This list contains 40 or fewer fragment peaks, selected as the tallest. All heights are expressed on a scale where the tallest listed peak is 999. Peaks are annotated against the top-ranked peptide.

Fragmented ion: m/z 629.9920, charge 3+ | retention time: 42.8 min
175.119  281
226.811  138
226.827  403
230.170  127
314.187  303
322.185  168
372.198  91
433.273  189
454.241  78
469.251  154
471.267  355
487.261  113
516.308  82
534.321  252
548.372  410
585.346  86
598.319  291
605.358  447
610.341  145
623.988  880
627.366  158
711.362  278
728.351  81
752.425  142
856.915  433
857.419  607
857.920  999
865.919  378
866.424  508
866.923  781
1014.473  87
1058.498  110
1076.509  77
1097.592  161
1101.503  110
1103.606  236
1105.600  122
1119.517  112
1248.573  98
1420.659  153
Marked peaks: nothing assigned
Rank 1: not identified

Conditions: The protease used was trypsin. Measured on Orbitrap Fusion Lumos.